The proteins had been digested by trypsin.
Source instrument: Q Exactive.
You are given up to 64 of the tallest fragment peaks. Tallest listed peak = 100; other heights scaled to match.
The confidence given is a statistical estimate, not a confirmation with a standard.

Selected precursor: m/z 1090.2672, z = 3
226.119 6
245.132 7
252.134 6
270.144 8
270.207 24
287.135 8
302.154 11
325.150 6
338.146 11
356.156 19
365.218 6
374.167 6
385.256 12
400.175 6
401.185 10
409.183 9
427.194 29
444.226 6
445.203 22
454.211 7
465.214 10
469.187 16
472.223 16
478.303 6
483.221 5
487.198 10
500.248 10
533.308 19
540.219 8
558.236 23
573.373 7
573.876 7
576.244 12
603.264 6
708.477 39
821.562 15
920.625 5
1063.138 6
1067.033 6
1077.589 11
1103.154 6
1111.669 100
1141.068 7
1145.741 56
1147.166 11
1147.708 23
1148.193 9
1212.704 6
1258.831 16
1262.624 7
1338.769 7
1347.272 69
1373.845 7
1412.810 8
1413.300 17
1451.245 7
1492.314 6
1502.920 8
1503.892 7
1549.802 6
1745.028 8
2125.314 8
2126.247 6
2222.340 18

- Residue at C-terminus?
  Arginine, symbol R.

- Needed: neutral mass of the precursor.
  3267.780 Da, calculated as (m/z − 1.00728) × 3.

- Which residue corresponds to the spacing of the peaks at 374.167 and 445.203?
  Observed 71.036, residue mass 71.037, matched to alanine (A).

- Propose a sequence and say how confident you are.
  GSAASAMPTAMAPPGLINKEDIPQVLPILPLR
Match probability: 0.99

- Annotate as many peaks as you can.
  226.119	internal-PQ
252.134	internal-PPG
270.144	internal-PTA
287.135	b4
356.156	b5-H2O
365.218	internal-PPGL
374.167	b5
385.256	y3
401.185	internal-AMPT
427.194	b6-H2O
445.203	b6
472.223	internal-PTAMA
478.303	internal-PPGLI
558.236	b7-H2O
573.373	y10²⁺
573.876	y10²⁺ M+1
576.244	b7
708.477	y6
821.562	y7
920.625	y8
1063.138	y19²⁺
1103.154	y20-NH3²⁺
1111.669	y20²⁺
1145.741	y10
1212.704	y22²⁺
1258.831	y11
1338.769	y25-NH3²⁺
1347.272	y25²⁺
1373.845	y12
1412.810	y26²⁺
1413.300	y26²⁺ M+1
1745.028	y15
2222.340	y20

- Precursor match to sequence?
  The error is +2.3 ppm, given a calculated m/z of 1090.2647.